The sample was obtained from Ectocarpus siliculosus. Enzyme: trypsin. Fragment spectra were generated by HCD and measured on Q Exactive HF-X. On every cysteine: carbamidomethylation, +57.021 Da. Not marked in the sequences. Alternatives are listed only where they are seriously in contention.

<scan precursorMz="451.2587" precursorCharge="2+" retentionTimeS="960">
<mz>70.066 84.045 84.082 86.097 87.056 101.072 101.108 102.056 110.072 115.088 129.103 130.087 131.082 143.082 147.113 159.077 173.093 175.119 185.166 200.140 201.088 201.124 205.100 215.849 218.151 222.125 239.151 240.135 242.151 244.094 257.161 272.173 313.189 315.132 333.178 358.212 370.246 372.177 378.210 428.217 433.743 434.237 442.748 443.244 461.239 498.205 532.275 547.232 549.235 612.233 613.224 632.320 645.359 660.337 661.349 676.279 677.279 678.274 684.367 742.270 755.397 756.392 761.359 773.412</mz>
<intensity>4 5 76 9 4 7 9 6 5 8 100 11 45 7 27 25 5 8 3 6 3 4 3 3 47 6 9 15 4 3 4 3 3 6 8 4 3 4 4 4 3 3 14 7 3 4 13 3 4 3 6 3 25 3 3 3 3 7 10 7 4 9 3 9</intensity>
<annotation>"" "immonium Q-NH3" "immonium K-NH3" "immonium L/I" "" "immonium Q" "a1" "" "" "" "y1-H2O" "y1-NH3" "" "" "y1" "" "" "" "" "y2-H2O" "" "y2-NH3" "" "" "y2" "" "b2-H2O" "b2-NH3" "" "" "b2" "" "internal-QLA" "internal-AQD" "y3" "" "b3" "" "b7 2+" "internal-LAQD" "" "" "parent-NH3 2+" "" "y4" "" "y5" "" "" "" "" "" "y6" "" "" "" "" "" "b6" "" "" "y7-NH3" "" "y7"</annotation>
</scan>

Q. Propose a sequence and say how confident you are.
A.
1) KQLAQDAK | 0.99

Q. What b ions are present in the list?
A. b2, b3, b6 and b7.

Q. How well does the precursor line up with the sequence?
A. Error in ppm: 0.0 (calculated m/z 451.2587).

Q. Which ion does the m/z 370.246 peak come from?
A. Assignment for m/z 370.246: b3, i.e. the first 3 residues (KQL), charge 1+.